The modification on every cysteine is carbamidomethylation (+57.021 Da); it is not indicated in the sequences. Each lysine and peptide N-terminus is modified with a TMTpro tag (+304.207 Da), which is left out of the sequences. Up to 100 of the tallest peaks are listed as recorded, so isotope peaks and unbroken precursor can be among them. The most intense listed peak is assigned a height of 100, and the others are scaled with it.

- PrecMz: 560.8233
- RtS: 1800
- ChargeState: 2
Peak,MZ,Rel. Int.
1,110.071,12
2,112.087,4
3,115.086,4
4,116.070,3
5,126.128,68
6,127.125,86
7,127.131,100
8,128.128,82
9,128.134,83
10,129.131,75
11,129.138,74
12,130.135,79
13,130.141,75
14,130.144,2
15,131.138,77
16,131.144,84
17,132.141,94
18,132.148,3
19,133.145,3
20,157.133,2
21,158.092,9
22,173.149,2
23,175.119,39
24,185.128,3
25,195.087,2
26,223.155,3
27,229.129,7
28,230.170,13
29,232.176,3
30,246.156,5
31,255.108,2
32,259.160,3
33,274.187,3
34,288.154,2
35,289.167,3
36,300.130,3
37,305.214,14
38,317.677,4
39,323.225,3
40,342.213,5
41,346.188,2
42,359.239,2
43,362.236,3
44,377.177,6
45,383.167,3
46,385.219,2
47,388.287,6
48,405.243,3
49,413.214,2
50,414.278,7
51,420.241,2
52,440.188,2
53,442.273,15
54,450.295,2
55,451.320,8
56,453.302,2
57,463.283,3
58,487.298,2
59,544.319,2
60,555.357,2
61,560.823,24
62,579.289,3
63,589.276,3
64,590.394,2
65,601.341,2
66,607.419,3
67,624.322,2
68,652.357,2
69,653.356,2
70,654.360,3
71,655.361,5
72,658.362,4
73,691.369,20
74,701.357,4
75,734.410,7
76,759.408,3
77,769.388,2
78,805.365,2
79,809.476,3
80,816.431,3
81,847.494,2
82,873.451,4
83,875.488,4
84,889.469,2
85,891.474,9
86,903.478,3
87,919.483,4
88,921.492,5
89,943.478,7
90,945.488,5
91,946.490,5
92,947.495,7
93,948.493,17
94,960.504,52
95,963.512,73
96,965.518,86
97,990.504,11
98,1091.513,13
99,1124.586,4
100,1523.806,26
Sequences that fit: {"GTGGGGALAR": "very high, 99%"}
Explained intensity: 69%
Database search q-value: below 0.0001
Taxon: Mus musculus
Precursor neutral mass: 1119.632 Da
Labelled peaks: 112.087 (immonium R-NH3), 126.128 (reporter ion), 127.125 (reporter ion), 127.131 (reporter ion), 128.128 (reporter ion), 128.134 (reporter ion), 129.131 (reporter ion), 129.138 (reporter ion), 130.135 (reporter ion), 130.141 (reporter ion), 130.144 (reporter ion), 131.138 (reporter ion), 131.144 (reporter ion), 132.141 (reporter ion), 132.148 (reporter ion), 133.145 (reporter ion), 158.092 (y1-NH3), 175.119 (y1), 229.129 (y2-NH3), 246.156 (y2), 305.214 (cleaved tag), 342.213 (y3-NH3), 359.239 (y3), 362.236 (b1), 463.283 (b2), 487.298 (y5), 544.319 (y6), 560.823 (p^2), 601.341 (y7), 658.362 (y8), 691.369 (b6), 759.408 (y9), 847.494 (a8), 875.488 (b8)

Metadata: Source species: Mus musculus. Sample conditions: material: chondrocytes; extract: total protein (unenriched); fraction: 09. Enzyme used for proteolysis: trypsin. Acquisition was done on Orbitrap Fusion Lumos.